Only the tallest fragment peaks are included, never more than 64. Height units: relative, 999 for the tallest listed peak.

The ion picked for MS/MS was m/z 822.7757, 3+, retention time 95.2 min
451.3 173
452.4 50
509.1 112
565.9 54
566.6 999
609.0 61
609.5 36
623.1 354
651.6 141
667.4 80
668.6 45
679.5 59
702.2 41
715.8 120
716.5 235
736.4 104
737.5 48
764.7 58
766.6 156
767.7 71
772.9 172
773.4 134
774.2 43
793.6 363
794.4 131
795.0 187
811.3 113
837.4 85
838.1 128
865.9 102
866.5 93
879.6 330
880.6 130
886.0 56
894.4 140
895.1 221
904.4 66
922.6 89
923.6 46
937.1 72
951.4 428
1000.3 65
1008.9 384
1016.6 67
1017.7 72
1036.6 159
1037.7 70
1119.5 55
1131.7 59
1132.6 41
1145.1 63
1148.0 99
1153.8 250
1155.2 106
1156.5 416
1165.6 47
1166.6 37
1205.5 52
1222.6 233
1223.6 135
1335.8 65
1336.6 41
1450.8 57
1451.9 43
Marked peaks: y1 451.3; y3 679.5; y4 736.4; y5 793.6; y6 922.6; y7 1036.6; y8 1165.6; y9 1222.6; y10 1335.8; y10++ 668.6; y11 1450.8; b3 667.4; b4 766.6; b5 879.6; b6 1016.6; b6++ 509.1; b7 1131.7; b7++ 566.6; b8++ 623.1; b9++ 651.6; b10++ 715.8; b11++ 772.9; b12++ 837.4; b13++ 865.9; b14++ 894.4; b15++ 951.4; b16++ 1008.9; y4 13C 737.5; b4 13C 767.7; b5 13C 880.6; y6 13C 923.6; y7 13C 1037.7; b7 13C 1132.6; y8 13C 1166.6; y9 13C 1223.6; y10 13C 1336.6; y11 13C 1451.9
Best candidate: [+304.2071]-FSQVLHDIGENEGGIDK[+304.2071] (0.99)
Molecular formula: C96[13C]14H174N24[15N]4O35
Precursor mass error: +0.2 ppm
Share of listed intensity explained: 66%
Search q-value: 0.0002
Measured neutral mass: 2465.305 Da
Stretches of unproven order: F1-Q3

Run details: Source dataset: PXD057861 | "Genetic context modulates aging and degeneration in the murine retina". The specimen is from Mus musculus. Sample details: material: retina; mixed conditions: nine mouse strains at 4, 12 and 18 months, both sexes, plus pooled carrier channel. Proteins were subjected to digestion with trypsin. MS instrument: Orbitrap Eclipse | fragmentation: CID. Expect fragment mass errors of up to 0.5 m/z.